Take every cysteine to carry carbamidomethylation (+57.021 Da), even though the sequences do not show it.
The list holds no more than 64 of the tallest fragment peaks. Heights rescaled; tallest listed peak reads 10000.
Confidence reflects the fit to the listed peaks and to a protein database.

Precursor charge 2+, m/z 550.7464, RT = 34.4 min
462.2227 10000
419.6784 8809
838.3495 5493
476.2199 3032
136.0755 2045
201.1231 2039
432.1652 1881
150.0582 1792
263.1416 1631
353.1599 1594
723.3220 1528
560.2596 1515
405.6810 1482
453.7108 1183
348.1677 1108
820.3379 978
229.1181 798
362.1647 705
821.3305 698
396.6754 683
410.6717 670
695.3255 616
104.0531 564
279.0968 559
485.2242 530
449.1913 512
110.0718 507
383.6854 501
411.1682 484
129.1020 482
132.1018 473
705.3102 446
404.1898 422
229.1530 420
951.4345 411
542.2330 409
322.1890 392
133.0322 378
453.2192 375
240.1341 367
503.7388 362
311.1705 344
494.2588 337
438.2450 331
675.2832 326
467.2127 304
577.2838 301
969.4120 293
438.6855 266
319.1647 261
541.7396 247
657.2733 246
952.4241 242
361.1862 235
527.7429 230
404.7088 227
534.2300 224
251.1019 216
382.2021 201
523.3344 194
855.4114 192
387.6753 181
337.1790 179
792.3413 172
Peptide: RCDKYDIM, firm
PTMs: only the fixed ones
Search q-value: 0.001
Source protein: NADH dehydrogenase [ubiquinone] 1 alpha subcomplex subunit 9, mitochondrial (NDUFA9, Q16795)
Location: 85-92
Observed mass: 1099.478 Da
Cleavage: one end was not made by the enzyme
Order taken from the database: R1-D3
Fragment annotation: 150.0582 (y1), 263.1416 (y2), 432.1652 (b3), 560.2596 (b4), 723.3220 (b5), 362.1647 (b5^2), 838.3495 (b6), 419.6784 (b6^2), 951.4345 (b7), 476.2199 (b7^2), 705.3102 (b5-H2O), 353.1599 (b5-H2O^2), 820.3379 (b6-H2O), 821.3305 (b6-NH3), 410.6717 (b6-H2O^2), 411.1682 (b6-NH3^2), 467.2127 (b7-H2O^2), 695.3255 (a5), 541.7396 (p-H2O^2), 542.2330 (p-NH3^2), 201.1231 (internal-DI-CO), 229.1181 (internal-DI), 251.1019 (internal-YD-CO), 279.0968 (internal-YD), 104.0531 (Imm-M), 136.0755 (Imm-Y)

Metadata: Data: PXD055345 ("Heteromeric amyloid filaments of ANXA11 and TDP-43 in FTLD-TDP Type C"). Sample origin: Homo sapiens. Sample conditions: material: prefrontal cortex, sarkosyl-insoluble filament extract; clinical group: FTLD-TDP type C; extract: sarkosyl-insoluble, chymotrypsin digest; fraction: 1. Digest: chymotrypsin. For these measurements the instrument was Q Exactive Plus and fragmentation was done by HCD.